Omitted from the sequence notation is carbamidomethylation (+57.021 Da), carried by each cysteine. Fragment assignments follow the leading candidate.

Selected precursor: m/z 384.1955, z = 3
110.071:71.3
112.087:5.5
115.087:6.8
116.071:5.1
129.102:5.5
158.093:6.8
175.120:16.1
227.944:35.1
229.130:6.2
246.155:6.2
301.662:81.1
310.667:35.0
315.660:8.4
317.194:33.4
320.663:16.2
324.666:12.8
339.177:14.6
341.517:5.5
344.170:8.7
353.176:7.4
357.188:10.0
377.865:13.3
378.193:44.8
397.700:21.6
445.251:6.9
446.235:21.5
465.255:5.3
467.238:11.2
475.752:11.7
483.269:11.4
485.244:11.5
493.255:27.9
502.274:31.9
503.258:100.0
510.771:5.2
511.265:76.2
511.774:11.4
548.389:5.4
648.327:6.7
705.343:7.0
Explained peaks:
- R-NH3 immonium, 112.09
- y(1)-NH3, 158.09
- y(1), 175.12
- y(2)-NH3, 229.13
- y(2), 246.16
- b(5)-H2O++, 315.66
- b(5)++, 324.67
- b(6)-H2O++, 344.17
- b(6)++, 353.18
- y(3)-H2O, 357.19
- prec-H2O+++, 378.19
- y(4), 446.24
- y(5)-H2O, 485.24
- y(9)++, 502.27
- y(5), 503.26
- b(5), 648.33
- b(6), 705.34
First choice: M[Oxidation]LKMQGAEAR, 65% / MLKM[Oxidation]QGAEAR, 35%
The site of the modification is ambiguous.
Precursor neutral mass: 1149.565 Da

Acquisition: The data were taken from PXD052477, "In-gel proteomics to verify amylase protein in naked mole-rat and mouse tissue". The study covers Mus musculus and Heterocephalus glaber. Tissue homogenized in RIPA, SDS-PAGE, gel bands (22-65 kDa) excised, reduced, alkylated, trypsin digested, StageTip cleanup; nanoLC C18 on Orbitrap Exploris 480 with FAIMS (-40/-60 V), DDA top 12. Digestion was done with trypsin. MS/MS on Orbitrap Exploris 480, fragmentation by HCD.